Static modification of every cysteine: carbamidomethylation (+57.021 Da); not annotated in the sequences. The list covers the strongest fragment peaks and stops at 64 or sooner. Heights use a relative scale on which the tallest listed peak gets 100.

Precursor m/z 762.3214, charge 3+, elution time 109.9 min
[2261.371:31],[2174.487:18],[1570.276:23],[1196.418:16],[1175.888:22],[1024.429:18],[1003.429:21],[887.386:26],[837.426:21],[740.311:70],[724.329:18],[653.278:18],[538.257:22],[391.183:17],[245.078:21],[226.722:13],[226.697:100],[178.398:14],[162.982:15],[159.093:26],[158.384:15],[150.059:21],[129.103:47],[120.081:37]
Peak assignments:
m/z 391.18: y3
m/z 538.26: y4
m/z 653.28: y5
m/z 740.31: y6
m/z 887.39: y7
m/z 724.33: b6
m/z 837.43: b7
m/z 129.10: y1-18
m/z 120.08: immonium F
Putative IDs: {"TKFTMDLDSDEDFSDFDEK": "good, 90%"}
Formula: C98H141N21O40S | Monoisotopic mass: 2283.9365 Da | Precursor mass error: +2.5 ppm | Matched intensity: 42% | Species: Homo sapiens | Stretches of unproven order: T1-D6, D8-D12, D17-K19

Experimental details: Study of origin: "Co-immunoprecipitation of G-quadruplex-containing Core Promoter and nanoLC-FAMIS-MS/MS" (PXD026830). Sample species: Homo sapiens. The sample: strain: HEK293T; material: nuclear extract; extract: pull-down with biotinylated G4-containing core promoter DNA; treatment: vehicle (DMSO). Protein digestion was performed with trypsin. Instrument and fragmentation method: Orbitrap Exploris 480, HCD.